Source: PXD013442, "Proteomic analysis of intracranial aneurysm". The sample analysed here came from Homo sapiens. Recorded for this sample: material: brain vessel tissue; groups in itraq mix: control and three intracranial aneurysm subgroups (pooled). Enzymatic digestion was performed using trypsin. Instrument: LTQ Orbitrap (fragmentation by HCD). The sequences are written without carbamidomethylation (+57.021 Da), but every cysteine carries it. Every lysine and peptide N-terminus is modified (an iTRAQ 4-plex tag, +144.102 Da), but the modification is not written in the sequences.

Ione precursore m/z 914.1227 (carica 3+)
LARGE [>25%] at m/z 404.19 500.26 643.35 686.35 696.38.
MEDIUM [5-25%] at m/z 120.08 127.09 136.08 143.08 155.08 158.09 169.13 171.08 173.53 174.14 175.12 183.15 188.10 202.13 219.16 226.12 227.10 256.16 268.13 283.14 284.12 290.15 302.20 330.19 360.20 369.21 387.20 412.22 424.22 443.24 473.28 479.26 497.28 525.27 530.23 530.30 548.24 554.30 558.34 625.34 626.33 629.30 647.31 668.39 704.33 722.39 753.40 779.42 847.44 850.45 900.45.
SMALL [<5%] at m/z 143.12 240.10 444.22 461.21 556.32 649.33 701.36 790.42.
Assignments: 175.12 y1+; 360.20 y3+; 473.28 y4+; 530.30 y5+; 643.35 y6+; 790.42 y7+; 847.44 y8+; 424.22 y8++; 686.35 y13++; 330.19 b2+; 443.24 b3+; 500.26 b4+; 696.38 b6+; 753.40 b7+; 850.45 b8+; 158.09 y1-NH3+; 626.33 y6-NH3+; 387.20 y7-NH3++; 174.14 a1+; 302.20 a2+; 668.39 a6+; 127.09 GP-CO internal; 143.08 P[+15.9949]G-CO internal; 155.08 GP internal; 171.08 P[+15.9949]G internal; 226.12 PQ internal; 227.10 P[+15.9949]P[+15.9949] internal; 268.13 P[+15.9949]GP internal; 283.14 GPQ internal; 284.12 GP[+15.9949]P[+15.9949] internal; 412.22 P[+15.9949]GLQ internal; 479.26 PVGPQ internal; 525.27 P[+15.9949]P[+15.9949]GLQ internal; 120.08 imm. F; 136.08 imm. Y
Sequence: GQP[+15.9949]GPVGPQGYNGP[+15.9949]P[+15.9949]GLQGFP[+15.9949]GLQGR
Estimated confidence: medium, 70%
Measured neutral mass: 2739.346 Da